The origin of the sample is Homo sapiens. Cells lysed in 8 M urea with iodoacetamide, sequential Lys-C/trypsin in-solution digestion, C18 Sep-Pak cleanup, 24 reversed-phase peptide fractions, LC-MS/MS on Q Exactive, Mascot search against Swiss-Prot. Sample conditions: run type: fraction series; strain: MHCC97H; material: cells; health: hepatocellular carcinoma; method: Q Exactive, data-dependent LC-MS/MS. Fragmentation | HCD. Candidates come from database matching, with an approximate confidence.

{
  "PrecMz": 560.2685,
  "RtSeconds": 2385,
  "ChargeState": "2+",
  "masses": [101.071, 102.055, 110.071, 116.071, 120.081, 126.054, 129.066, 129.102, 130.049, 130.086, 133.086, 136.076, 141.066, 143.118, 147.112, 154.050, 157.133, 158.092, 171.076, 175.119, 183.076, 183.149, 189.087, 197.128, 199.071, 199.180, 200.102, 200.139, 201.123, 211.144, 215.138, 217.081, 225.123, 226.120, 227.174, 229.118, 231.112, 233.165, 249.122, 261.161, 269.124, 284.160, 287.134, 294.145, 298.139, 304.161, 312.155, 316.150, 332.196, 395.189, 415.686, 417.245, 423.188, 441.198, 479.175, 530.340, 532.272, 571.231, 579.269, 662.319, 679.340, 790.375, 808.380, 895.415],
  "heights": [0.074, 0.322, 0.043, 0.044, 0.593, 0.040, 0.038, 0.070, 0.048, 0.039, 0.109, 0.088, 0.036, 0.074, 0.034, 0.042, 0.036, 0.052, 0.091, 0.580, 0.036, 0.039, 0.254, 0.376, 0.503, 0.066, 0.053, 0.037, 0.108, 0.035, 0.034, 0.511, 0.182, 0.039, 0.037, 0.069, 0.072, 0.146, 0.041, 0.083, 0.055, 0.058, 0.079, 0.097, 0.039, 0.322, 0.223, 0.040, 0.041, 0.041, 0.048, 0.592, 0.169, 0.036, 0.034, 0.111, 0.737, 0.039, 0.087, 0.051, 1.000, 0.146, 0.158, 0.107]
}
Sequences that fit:
1) [Gln->pyro-Glu]-QLSEFDIER [0.99]
Mods: cyclisation to pyroglutamate on the N-terminus
Elemental formula: C49H74N12O18
Monoisotopic mass: 1118.5244 Da
Share of listed intensity explained: 78%
Protein: CTTNBP2 N-terminal-like protein (CTTNBP2NL, Q9P2B4)
Species: Homo sapiens
Measured neutral mass: 1118.522 Da
Assignments: imm Q at 101.071, imm E at 102.055, imm F at 120.081, y1-NH3 at 158.092, y1 at 175.119, internal SE-CO at 189.087, a2 at 197.128, internal SE-H2O at 199.071, internal LS at 201.123, internal SE at 217.081, b2 at 225.123, internal DI at 229.118, a3 at 284.160, y2-NH3 at 287.134, b3-H2O at 294.145, y2 at 304.161, b3 at 312.155, y3 at 417.245, b4-H2O at 423.188, b4 at 441.198, internal SEFD at 479.175, y4 at 532.272, y5-NH3 at 662.319, y5 at 679.340, y6-H2O at 790.375, y6 at 808.380, y7 at 895.415